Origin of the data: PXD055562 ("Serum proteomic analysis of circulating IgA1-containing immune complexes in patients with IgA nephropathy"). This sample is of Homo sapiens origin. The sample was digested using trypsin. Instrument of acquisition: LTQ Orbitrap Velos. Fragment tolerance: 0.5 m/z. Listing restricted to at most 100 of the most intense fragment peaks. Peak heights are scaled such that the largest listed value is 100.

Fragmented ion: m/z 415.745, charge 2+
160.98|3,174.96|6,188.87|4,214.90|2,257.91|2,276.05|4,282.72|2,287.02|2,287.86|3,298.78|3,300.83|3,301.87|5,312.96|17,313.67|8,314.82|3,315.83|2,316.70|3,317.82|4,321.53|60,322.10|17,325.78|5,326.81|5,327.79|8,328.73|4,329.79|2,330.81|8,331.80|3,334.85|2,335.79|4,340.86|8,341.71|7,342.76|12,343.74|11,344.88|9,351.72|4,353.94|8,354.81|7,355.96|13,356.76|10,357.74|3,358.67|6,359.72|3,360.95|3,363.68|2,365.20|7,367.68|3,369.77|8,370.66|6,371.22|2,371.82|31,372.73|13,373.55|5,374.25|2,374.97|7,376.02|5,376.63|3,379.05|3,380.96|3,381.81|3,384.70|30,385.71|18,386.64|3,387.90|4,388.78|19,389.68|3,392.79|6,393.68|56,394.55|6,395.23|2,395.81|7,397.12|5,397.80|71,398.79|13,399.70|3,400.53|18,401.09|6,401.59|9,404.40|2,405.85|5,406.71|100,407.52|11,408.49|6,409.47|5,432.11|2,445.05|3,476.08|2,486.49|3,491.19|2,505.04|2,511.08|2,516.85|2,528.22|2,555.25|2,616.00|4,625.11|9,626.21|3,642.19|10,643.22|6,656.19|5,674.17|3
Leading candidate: no peptide assigned
Neutral mass: 829.475 Da